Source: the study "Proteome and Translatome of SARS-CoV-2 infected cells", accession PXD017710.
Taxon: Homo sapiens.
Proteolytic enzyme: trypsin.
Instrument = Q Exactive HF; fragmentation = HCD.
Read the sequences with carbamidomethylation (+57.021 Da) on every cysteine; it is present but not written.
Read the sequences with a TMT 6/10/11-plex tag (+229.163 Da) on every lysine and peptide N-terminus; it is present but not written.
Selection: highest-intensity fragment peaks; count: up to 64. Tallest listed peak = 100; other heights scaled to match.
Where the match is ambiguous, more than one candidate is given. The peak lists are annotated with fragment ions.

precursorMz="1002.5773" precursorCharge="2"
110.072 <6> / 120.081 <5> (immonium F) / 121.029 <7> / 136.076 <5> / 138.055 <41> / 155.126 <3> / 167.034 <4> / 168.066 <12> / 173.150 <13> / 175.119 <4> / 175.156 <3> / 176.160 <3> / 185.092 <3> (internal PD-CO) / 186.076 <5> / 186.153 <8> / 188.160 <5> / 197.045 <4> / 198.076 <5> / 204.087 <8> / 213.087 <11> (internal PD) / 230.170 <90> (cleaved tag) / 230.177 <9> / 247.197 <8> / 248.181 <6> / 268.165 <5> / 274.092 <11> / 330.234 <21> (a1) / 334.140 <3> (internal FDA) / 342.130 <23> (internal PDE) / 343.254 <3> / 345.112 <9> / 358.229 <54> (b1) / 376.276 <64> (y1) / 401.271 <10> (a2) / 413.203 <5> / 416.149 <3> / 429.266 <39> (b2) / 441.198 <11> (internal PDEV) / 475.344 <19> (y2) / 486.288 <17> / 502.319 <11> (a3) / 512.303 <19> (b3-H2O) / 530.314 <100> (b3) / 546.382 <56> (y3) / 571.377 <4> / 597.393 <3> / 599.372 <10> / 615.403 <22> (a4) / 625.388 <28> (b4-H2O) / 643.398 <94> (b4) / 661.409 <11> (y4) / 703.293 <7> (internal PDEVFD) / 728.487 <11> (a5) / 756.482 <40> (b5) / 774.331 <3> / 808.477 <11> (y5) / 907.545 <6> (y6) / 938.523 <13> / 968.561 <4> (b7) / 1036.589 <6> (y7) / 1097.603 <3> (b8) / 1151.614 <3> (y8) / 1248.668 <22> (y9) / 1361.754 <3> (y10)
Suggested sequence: QATLIPDEVFDAVK, 99%
PTMs: only the fixed ones | Elemental formula: C86[13C]8H152N18[15N]2O27 | Monoisotopic mass: 2003.1345 Da | Error: +2.8 ppm | Explained intensity: 77% | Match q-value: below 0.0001 | Source protein: Leucine-rich repeat-containing protein 40 (LRRC40, Q9H9A6) | Protein's organism: Homo sapiens | Observed mass: 2003.140 Da